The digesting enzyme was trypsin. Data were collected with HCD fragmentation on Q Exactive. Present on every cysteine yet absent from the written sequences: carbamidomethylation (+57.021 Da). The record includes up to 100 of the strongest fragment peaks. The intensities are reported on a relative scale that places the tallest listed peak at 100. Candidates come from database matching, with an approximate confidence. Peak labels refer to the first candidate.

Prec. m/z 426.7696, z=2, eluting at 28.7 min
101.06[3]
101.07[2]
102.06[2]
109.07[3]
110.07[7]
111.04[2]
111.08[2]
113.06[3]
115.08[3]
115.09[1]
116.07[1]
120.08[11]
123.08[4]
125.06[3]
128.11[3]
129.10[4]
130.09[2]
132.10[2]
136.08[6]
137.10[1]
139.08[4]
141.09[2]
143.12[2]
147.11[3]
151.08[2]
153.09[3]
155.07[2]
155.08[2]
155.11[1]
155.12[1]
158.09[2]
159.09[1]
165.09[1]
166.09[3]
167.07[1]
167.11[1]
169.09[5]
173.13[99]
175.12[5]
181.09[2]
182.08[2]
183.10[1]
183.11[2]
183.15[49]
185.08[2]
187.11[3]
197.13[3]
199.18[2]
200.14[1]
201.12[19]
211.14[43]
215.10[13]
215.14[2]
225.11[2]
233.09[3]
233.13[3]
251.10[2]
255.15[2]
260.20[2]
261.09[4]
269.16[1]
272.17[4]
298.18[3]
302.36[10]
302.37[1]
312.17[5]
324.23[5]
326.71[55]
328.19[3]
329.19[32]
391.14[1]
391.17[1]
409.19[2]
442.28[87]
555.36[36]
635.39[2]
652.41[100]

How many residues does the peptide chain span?
Peptide length = 8 residues.

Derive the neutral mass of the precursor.
The neutral mass is 851.525 Da, from (m/z − 1.00728) × 2.

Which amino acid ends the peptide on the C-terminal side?
Arginine, written R.

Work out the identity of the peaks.
175.12: y1 +R | 272.17: y2 +P | 329.19: y3 +G | 442.28: y4 +I | 555.36: y5 +L | 652.41: y6 +P | 326.71: y6^2 | 201.12: b2 +SL | 298.18: b3 +P | 158.09: y1-17 | 255.15: y2-17 | 312.17: y3-17 | 635.39: y6-17 | 183.11: b2-18 | 173.13: a2 | 155.08: internal GP | 183.15: internal LP-28 | 211.14: internal LP | 324.23: internal LPL

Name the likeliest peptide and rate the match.
SLPLIGPR
ID confidence: 99%

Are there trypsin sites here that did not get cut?
Zero.